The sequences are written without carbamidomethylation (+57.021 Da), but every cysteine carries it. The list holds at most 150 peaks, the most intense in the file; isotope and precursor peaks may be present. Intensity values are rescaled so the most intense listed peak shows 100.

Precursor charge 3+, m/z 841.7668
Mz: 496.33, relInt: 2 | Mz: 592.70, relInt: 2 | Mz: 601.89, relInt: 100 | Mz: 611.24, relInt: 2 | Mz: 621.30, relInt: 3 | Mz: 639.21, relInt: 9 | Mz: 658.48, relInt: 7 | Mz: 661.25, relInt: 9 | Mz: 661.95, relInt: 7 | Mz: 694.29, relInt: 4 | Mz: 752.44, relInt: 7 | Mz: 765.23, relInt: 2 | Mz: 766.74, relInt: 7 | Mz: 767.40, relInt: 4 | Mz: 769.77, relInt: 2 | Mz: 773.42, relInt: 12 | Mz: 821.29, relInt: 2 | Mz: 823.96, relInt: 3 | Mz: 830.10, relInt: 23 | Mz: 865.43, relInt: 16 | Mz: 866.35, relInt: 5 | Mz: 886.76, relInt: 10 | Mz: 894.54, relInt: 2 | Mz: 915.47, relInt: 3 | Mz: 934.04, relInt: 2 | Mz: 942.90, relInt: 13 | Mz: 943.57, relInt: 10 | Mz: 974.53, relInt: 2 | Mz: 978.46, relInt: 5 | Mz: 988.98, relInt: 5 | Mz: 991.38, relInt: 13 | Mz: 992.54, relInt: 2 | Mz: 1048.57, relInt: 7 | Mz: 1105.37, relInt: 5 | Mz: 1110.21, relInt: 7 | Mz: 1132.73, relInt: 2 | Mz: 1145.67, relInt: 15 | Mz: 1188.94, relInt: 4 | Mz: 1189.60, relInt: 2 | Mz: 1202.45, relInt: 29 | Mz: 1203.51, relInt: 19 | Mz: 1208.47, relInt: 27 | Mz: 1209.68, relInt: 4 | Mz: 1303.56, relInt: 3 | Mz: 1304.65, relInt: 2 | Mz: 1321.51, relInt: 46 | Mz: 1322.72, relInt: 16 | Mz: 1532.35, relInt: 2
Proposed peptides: {"DPDPTILILDDLPGGPEAFELASK": "99%"}
Formula: C114H179N25O39
Error: -0.2 ppm
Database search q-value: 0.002
Observed mass: 2522.279 Da
Ions assigned:
m/z 601.89: y12++
m/z 1321.51: b12
m/z 1202.45: y12
m/z 1208.47: b11
m/z 830.10: y16++
m/z 1203.51: y12 isotope
m/z 865.43: b8
m/z 1145.67: b22++
m/z 991.38: y9
m/z 942.90: y18++
m/z 773.42: y15++
m/z 886.76: y17++
m/z 661.25: b12++
m/z 639.21: b6
m/z 1048.57: y10
m/z 1110.21: b21++
m/z 766.74: b15++
m/z 752.44: b7
m/z 658.48: y13++
m/z 1105.37: y11
m/z 978.46: b9
m/z 988.98: b19++
m/z 866.35: b8 isotope
m/z 1188.94: b23++
m/z 694.29: y6
m/z 915.47: b18++
m/z 1303.56: b12-H2O
m/z 621.30: b6-H2O
m/z 894.54: y8
m/z 992.54: y9 isotope
m/z 1304.65: b12-H2O isotope

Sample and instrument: The sample under study is from Arabidopsis thaliana. The sample: genotype: transgenic YFP-NPH3; extract: GFP-Trap immunoprecipitate. The digesting enzyme was trypsin. Acquired on LTQ Orbitrap. Low-resolution MS/MS; allow 0.5 m/z on fragment masses.